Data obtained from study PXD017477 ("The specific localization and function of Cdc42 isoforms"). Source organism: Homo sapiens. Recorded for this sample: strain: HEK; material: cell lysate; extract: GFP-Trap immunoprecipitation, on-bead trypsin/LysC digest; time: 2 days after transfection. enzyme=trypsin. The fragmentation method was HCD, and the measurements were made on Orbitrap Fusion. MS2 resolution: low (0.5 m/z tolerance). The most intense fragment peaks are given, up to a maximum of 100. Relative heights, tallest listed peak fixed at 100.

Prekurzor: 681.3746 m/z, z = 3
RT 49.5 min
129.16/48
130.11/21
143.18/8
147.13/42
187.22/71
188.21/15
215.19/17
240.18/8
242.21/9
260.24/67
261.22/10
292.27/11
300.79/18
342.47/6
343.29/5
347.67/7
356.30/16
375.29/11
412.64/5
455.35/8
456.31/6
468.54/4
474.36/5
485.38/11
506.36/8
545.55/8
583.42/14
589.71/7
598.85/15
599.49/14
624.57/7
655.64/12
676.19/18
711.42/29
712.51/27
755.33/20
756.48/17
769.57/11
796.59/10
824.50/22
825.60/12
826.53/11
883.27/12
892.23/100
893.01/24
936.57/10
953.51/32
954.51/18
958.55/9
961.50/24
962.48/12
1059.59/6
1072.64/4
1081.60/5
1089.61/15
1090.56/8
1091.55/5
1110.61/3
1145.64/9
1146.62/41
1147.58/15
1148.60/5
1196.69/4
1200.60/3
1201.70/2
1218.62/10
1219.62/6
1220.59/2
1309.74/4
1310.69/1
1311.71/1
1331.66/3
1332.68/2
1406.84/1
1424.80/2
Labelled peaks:
147.13	y1 +K
260.24	y2 +I
375.29	y3 +D
506.36	y4 +M
961.50	y8
1089.61	y9 +K
545.55	y9^2
1218.62	y10 +E
1331.66	y11 +L
455.35	b4
583.42	b5 +Q
292.27	b5^2
711.42	b6 +Q
356.30	b6^2
824.50	b7 +L
953.51	b8 +E
1081.60	b9 +K
1196.69	b10 +D
598.85	b10^2
1309.74	b11 +L
655.64	b11^2
892.23	b15^2
129.16	y1-H2O
1072.64	y9-NH3
1200.60	y10-H2O
242.21	a2 or y2-H2O
825.60	b7 iso1
954.51	b8 iso1
962.48	y8 iso1
1090.56	y9 iso1
1201.70	y10-H2O iso1
1219.62	y10 iso1
1310.69	b11 iso1
1332.68	y11 iso1
Assignment: IRANQQLEKDLNLMDIK (firm)
Modifications: none | Theoretical neutral mass: 2041.0990 Da | Precursor error: +1.4 ppm | Intensity explained: 54% | Bonds covered: 12 of 16 | Taxon: Homo sapiens | Precursor neutral mass: 2041.102 Da